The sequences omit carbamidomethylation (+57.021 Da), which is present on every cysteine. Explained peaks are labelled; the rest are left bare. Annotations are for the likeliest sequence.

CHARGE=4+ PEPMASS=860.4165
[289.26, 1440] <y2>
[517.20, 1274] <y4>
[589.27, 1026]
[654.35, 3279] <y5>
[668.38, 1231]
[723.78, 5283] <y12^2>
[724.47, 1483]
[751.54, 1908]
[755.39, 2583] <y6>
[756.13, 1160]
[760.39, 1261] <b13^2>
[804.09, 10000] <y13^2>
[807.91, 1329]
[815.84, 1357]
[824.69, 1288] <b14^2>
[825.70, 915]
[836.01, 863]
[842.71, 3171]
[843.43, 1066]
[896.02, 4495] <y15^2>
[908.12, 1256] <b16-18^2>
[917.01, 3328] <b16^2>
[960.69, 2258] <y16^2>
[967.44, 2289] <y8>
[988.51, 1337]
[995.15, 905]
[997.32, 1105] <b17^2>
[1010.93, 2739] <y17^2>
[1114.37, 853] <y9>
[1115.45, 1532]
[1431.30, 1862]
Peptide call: GDDLFYEHTLNLTEALCGFQFVLTHLDNR (good)
Modified residues: only the fixed ones
Chemical formula: C154H228N40O48S
Theoretical neutral mass: 3437.6350 Da
Error: +0.5 ppm
Intensity explained: 68%
Bonds covered: 11 of 28
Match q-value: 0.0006
Protein match: DnaJ like protein (Os03g0787300, A3ANE8)
Organism: Oryza sativa
Neutral mass: 3437.637 Da

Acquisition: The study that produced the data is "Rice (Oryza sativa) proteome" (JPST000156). Derived from Oryza sativa. Recorded for this sample: material: undifferentiated cultured cells; extract: tryptic digest. Digestion: trypsin. What were the spectra measured on? LTQ Orbitrap. MS2 resolution: low (0.5 m/z tolerance).